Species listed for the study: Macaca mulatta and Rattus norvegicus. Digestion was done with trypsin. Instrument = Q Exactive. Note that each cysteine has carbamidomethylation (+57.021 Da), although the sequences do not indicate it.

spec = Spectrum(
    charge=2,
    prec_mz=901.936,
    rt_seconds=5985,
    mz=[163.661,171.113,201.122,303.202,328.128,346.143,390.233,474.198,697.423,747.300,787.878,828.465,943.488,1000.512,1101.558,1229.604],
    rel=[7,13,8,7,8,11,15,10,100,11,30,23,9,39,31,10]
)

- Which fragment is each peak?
  y3 +GVK: 303.202
y4 +S: 390.233
y7 +PPL: 697.423
y8 +M: 828.465
y9 +D: 943.488
y10 +G: 1000.512
y11 +T: 1101.558
y15^2: 787.878
a2: 201.122
internal-PTM(ox): 346.143
internal-PTM(ox)Q: 474.198

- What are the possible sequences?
  DLPTM(ox)QTGDMPPLSGVK
How sure: 99%